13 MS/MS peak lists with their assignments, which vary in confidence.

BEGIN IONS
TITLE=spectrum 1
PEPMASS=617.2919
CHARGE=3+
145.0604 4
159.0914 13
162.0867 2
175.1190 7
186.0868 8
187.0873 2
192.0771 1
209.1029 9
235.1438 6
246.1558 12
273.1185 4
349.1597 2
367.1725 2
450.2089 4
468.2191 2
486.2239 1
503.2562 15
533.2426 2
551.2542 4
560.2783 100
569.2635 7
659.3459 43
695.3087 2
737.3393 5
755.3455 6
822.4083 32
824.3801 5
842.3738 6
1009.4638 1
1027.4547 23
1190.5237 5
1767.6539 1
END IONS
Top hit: ELSAEKERADM(ox)AEQAR
Certainty: low
Observed mass: 1848.854 Da
Ion assignments: y1 at 175.1190, y2 at 246.1558, y4-NH3 at 486.2239, y4 at 503.2562

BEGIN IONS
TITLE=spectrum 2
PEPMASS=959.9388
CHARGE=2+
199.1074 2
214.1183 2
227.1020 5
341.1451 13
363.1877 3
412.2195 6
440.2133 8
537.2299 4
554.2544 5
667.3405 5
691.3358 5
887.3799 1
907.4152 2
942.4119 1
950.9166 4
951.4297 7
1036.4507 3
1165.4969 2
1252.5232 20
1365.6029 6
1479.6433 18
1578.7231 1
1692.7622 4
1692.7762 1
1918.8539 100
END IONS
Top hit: PENVNISEESEGRDSEK
Certainty: very high
Modifications: none
Formula: C76H123N23O35
Calculated monoisotopic mass: 1917.8552 Da
Error: +4.1 ppm
Observed mass: 1917.863 Da
Cleavage: one end was not made by the enzyme
Order not fixed by the main ion series: P1-E2, S10-E11, G12-D14, S15-K17
Ion assignments: a2 at 199.1074, int. NV at 214.1183, b2 at 227.1020, b3 at 341.1451, y3 at 363.1877, a4 at 412.2195, b4 at 440.2133, b5-NH3 at 537.2299, b5 at 554.2544, b6 at 667.3405, y6 at 691.3358, y8 at 907.4152, prec-NH3++ at 951.4297, y9 at 1036.4507, y10 at 1165.4969, y11 at 1252.5232, y12 at 1365.6029, y13 at 1479.6433, y14 at 1578.7231, y15 at 1692.7622, prec at 1918.8539

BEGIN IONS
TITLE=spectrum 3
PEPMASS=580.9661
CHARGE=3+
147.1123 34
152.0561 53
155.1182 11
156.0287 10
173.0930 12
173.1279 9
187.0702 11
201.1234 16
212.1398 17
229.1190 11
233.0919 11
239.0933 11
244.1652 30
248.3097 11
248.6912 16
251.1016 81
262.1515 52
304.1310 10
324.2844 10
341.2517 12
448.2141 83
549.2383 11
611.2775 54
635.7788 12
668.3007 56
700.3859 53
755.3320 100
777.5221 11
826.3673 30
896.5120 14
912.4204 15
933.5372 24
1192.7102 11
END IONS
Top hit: KVIEETLTASGYGESR via the M+1 peak
Certainty: very high
Modifications: none
Formula: C74H122N20O28
Calculated monoisotopic mass: 1738.8737 Da
Observed mass: 1739.876 Da (M+1 peak)
Order not fixed by the main ion series: K1-I3, E4-T6, L7-T8, G13-E14, S15-R16
Ion assignments: int. TA at 173.0930, int. GE at 187.0702, y2 at 262.1515, b3 at 341.2517, y4 at 448.2141, y5 at 611.2775, y6 at 668.3007, b6 at 700.3859, y7 at 755.3320, y8 at 826.3673, b8-H2O at 896.5120

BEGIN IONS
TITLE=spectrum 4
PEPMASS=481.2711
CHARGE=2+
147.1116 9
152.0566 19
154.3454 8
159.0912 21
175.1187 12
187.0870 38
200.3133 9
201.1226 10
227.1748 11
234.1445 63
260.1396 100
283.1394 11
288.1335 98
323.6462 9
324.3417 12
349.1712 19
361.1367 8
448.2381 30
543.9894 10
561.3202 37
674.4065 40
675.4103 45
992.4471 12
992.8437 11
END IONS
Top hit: TWILVDSK
Certainty: very high
Modifications: none
Formula: C45H72N10O13
Calculated monoisotopic mass: 960.5280 Da
Error: -0.4 ppm
Observed mass: 960.528 Da
Cleavage: one end was not made by the enzyme
Order not fixed by the main ion series: T1-W2
Ion assignments: y1 at 147.1116, immonium W at 159.0912, int. IL at 227.1748, y2 at 234.1445, a2 at 260.1396, b2 at 288.1335, y3 at 349.1712, y4 at 448.2381, y5 at 561.3202, y6 at 674.4065

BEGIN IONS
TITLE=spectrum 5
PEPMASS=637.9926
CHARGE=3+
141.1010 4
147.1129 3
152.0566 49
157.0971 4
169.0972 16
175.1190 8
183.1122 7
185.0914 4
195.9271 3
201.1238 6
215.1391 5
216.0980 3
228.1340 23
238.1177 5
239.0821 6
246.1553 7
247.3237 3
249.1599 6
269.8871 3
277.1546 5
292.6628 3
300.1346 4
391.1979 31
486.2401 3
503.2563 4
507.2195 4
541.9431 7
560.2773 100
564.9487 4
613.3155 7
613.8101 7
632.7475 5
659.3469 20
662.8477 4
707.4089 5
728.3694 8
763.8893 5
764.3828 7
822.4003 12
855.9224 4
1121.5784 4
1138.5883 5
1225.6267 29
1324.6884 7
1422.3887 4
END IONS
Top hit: LSSPAMVSSTNEYQLRK via the M+1 peak
Certainty: very high
Modifications: none
Formula: C81H135N23O28S
Calculated monoisotopic mass: 1909.9568 Da
Observed mass: 1910.956 Da (M+1 peak)
Order not fixed by the main ion series: L1-S2, S9-R16
Ion assignments: y1 at 147.1129, b2-H2O at 183.1122, b2 at 201.1238, int. PAMVS at 486.2401, y14+++ at 541.9431, y10++ at 613.3155, y11++ at 662.8477, y12++ at 728.3694, y13++ at 763.8893, y15++ at 855.9224, y9 at 1138.5883, y10 at 1225.6267, y11 at 1324.6884

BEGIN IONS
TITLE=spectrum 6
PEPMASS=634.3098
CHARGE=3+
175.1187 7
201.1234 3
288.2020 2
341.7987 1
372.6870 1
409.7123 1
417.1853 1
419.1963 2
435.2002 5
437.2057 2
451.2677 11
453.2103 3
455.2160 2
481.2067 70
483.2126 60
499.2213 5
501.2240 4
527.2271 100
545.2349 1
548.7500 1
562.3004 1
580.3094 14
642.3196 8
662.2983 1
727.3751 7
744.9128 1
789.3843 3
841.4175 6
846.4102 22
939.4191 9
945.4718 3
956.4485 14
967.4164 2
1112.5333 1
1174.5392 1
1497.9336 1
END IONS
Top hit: N(deam)LREQFGVDNFEYLR
Certainty: moderate
Alternative assignments: NLREQ(deam)FGVDNFEYLR, very low
The doubt is over which residue is modified.
Observed mass: 1899.908 Da
Ion assignments for the first candidate: y1 at 175.1187, a2 at 201.1234, y2 at 288.2020, y3 at 451.2677, y4-H2O at 562.3004, y4 at 580.3094, b5 at 642.3196, y5 at 727.3751, b6 at 789.3843, y6 at 841.4175, b7 at 846.4102, y7-NH3 at 939.4191, b8 at 945.4718, y7 at 956.4485, y9 at 1112.5333, b10 at 1174.5392

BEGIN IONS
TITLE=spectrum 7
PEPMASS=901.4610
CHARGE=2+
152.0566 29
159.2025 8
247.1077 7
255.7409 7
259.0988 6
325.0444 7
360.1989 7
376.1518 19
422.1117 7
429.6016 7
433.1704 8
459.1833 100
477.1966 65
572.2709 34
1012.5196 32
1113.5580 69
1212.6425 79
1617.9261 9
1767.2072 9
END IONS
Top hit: (+26)-YGETLVTGFATIYGQR
Certainty: low
Observed mass: 1800.907 Da
Ion assignments: b2 at 247.1077, y3 at 360.1989, b3 at 376.1518, b4-H2O at 459.1833, b4 at 477.1966, b5-H2O at 572.2709, y9 at 1012.5196, y10 at 1113.5580, y11 at 1212.6425

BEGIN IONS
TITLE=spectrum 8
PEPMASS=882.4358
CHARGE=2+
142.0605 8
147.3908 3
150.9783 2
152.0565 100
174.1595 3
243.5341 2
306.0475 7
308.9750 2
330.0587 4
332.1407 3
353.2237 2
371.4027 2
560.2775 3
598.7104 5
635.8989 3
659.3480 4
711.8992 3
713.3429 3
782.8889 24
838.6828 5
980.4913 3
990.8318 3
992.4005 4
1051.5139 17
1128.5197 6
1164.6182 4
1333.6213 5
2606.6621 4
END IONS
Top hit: GAAPDSTIASSSSN(deam)GSILK
Certainty: low
Observed mass: 1762.857 Da
Ion assignments: b8 at 713.3429, y16++ at 782.8889, y10 at 980.4913, y11 at 1051.5139, y12 at 1164.6182

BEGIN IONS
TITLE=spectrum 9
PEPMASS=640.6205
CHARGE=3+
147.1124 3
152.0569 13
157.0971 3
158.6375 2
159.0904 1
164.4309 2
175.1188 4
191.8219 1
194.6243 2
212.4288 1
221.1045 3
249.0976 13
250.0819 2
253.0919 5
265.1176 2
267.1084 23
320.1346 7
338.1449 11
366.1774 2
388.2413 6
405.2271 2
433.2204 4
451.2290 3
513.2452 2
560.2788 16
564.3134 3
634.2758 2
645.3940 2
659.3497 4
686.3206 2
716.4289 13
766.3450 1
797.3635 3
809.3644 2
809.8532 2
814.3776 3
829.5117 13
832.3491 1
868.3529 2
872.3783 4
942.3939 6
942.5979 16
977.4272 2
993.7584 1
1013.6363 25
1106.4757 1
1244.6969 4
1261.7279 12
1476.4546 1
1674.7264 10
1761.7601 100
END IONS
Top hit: HDLFANDEYQSWHEK via the M+1 peak
Certainty: high
Modifications: none
Formula: C86H115N23O28
Calculated monoisotopic mass: 1917.8282 Da
Observed mass: 1918.840 Da (M+1 peak)
Order not fixed by the main ion series: H1-D2, A5-D7, S11-E14
Ion assignments: y1 at 147.1124, immonium W at 159.0904, b2 at 253.0919, b3 at 366.1774, b4 at 513.2452, prec-H2O+++ at 634.2758, y5 at 686.3206, y6-NH3 at 797.3635, y6 at 814.3776, b8 at 942.3939, y8 at 1106.4757

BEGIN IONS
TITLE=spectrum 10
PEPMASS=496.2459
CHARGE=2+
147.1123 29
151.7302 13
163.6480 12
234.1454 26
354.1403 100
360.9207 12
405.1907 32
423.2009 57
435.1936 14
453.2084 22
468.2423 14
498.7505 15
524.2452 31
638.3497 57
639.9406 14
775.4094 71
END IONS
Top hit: (fo)-STHVASFSK
Certainty: low
Alternative assignments: S(fo)THVASFSK, very low; ST(fo)HVASFSK, very low
The doubt is over which residue is modified.
Observed mass: 990.477 Da
Ion assignments for the first candidate: y1 at 147.1123, y2 at 234.1454, b3 at 354.1403, b4-H2O at 435.1936, b4 at 453.2084, y4 at 468.2423, b5 at 524.2452, y6 at 638.3497, y7 at 775.4094

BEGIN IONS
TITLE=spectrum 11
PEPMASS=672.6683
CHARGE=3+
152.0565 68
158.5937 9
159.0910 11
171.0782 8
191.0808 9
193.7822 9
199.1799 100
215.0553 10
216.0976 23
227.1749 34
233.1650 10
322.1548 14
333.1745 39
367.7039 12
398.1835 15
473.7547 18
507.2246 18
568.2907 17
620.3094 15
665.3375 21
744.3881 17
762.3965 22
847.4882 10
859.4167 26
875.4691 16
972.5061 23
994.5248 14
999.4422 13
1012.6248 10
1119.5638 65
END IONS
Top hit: (+26)-AYHIGPPLAAESYLNMDK
Certainty: high
Modifications: an acetaldehyde adduct on the N-terminus
Calculated monoisotopic mass: 2014.9822 Da
Error: +0.4 ppm
Observed mass: 2014.983 Da
Order not fixed by the main ion series: A1-H3, I4-G5, E11-Y13, N15-K18
Ion assignments: b6++ at 333.1745, b3 at 398.1835, b9++ at 473.7547, y4 at 507.2246, b5 at 568.2907, y5 at 620.3094, b6 at 665.3375, b7-H2O at 744.3881, b7 at 762.3965, a8 at 847.4882, b8 at 875.4691, y8 at 999.4422

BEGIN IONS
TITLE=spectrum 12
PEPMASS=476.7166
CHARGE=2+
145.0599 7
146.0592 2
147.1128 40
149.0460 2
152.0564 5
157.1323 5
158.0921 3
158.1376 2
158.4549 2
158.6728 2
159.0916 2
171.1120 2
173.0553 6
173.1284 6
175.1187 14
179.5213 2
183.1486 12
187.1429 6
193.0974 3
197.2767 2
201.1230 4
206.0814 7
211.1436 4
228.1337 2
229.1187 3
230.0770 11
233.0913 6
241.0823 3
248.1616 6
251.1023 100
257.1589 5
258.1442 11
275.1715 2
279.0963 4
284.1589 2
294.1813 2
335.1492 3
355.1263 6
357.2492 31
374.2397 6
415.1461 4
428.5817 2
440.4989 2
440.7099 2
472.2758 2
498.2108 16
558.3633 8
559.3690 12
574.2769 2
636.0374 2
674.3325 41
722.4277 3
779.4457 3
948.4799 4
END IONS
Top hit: DYDSDPIK
Certainty: high
Modifications: none
Formula: C41H61N9O17
Calculated monoisotopic mass: 951.4185 Da
Error: +0.1 ppm
Observed mass: 951.419 Da
Cleavage: one end was not made by the enzyme
Order not fixed by the main ion series: D1-Y2, D3-S4, P6-I7
Ion assignments: y1 at 147.1128, int. PI-CO at 183.1486, int. PI at 211.1436, a2 at 251.1023, b2 at 279.0963, y3 at 357.2492, int. DSDP at 415.1461, y4 at 472.2758, y6 at 674.3325

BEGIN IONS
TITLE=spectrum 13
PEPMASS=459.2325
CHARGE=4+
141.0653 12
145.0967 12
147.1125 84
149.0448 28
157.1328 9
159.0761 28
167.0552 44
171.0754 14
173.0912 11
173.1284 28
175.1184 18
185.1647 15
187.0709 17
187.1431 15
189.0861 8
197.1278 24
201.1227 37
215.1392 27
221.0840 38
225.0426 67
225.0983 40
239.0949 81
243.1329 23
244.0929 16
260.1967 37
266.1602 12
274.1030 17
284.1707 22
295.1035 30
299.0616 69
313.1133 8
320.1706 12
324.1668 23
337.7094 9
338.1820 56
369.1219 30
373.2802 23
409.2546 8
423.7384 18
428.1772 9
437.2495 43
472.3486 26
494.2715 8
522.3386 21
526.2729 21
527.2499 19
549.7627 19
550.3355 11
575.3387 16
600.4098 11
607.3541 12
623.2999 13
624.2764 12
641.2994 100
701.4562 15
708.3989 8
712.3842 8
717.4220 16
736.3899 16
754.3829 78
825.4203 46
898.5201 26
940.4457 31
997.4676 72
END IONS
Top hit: LSHVLGETGDALN(deam)NQHK
Certainty: moderate
Alternative assignments: LSHVLGETGDALNN(deam)QHK, very low; LSHVLGETGDALNNQ(deam)HK, very low
The doubt is over which residue is modified.
Observed mass: 1832.901 Da
Ion assignments for the first candidate: int. TG-H2O at 141.0653, y1 at 147.1125, int. TG at 159.0761, a2 at 173.1284, int. GE at 187.0709, b2 at 201.1227, int. SH at 225.0983, int. GDA at 244.0929, y2-H2O at 266.1602, int. TGD at 274.1030, y2 at 284.1707, b3-H2O at 320.1706, int. SHV at 324.1668, b3 at 338.1820, a4 at 409.2546, b4 at 437.2495, a5 at 522.3386, y4 at 526.2729, y10++ at 549.7627, b5 at 550.3355, b6 at 607.3541, y5-NH3 at 624.2764, y5 at 641.2994, y6 at 754.3829, y7 at 825.4203, y8 at 940.4457, y9 at 997.4676

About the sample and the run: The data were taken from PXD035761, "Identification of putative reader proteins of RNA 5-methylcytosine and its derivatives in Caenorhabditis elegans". Sample from Caenorhabditis elegans. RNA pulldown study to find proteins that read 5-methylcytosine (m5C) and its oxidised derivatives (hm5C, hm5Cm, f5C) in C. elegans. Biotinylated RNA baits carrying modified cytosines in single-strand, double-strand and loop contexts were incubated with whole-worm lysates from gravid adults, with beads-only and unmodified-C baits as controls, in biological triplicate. The digesting enzyme was trypsin. The measurements were made on Q Exactive. Peaks come from MaxQuant's processed lists, in which most multiply charged fragments are given as 1+.